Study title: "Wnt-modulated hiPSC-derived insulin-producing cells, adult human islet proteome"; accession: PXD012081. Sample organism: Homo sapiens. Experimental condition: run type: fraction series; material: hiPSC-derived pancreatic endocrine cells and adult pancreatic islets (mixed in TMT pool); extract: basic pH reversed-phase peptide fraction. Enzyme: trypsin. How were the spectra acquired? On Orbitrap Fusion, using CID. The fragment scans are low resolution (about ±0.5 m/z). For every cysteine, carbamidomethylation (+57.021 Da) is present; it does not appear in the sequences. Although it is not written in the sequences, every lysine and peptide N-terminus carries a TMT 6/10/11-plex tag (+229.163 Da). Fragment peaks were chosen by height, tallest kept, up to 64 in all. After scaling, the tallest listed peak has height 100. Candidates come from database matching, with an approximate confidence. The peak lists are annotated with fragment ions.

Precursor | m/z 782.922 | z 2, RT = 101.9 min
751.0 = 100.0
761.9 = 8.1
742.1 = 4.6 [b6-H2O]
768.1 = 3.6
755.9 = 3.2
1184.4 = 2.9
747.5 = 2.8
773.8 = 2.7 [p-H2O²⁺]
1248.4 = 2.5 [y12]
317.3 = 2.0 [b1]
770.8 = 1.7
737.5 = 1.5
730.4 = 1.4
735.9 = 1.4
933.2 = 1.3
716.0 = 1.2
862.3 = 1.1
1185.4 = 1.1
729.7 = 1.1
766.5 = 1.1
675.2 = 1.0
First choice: SPAM(+15.99)AGGLFAIER - 0.90
Mods: oxidation on M4
Molecular formula: C66[13C]4H114N17[15N]O20S
Calculated monoisotopic mass: 1563.8282 Da
Matched intensity: 8%
Backbone bonds with an ion: 1 of 12
Neutral mass: 1563.829 Da
Order not shown by the fragments: P2-R13